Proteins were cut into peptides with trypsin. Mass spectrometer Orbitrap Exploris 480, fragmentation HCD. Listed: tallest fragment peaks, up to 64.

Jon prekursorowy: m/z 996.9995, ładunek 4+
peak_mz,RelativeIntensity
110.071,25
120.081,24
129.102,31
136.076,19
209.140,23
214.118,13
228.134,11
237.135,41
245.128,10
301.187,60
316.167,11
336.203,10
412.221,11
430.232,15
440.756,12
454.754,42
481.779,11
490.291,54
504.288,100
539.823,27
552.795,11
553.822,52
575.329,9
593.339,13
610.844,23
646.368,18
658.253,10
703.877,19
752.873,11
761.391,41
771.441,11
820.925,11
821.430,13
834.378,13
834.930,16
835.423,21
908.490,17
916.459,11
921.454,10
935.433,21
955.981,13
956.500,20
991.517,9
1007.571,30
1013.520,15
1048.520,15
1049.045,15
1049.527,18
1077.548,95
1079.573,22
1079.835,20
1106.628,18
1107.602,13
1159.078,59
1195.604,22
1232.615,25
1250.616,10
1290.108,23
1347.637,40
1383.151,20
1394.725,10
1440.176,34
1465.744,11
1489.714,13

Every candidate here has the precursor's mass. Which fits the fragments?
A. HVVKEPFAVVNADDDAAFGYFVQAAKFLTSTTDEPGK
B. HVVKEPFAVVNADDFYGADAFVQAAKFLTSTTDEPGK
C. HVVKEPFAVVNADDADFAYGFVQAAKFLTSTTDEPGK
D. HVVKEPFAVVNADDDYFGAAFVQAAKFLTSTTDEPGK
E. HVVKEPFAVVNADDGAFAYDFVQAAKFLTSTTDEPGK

Answer: B (HVVKEPFAVVNADDFYGADAFVQAAKFLTSTTDEPGK). Compare the matched b and y ions: 27 for A, 34 for B, 27 for C, 29 for D and 27 for E.

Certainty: firm
Labelled peaks: 301.187 y(3); 430.232 y(4); 834.378 y(8); 935.433 y(9); 1048.520 y(10); 1195.604 y(11); 1394.725 y(13); 1465.744 y(14); 955.981 y(18)++; 1013.520 y(19)++; 1049.045 y(20)++; 1077.548 y(21)++; 1159.078 y(22)++; 1232.615 y(23)++; 1290.108 y(24)++; 1347.637 y(25)++; 1383.151 y(26)++; 1440.176 y(27)++; 1489.714 y(28)++; 237.135 b(2); 336.203 b(3); 593.339 b(5); 908.490 b(8); 454.754 b(8)++; 1007.571 b(9); 504.288 b(9)++; 1106.628 b(10); 553.822 b(10)++; 610.844 b(11)++; 646.368 b(12)++; 703.877 b(13)++; 761.391 b(14)++; 834.930 b(15)++; 916.459 b(16)++; 129.102 y(1)-H2O; 412.221 y(4)-H2O; 575.329 b(5)-H2O; 752.873 b(14)-NH3++; 209.140 a(2); 214.118 internal VN; 228.134 internal VQ; 245.128 internal PF; 316.167 internal PFA; 110.071 imm. H; 120.081 imm. F; 136.076 imm. Y; 1049.527 y(10) 13C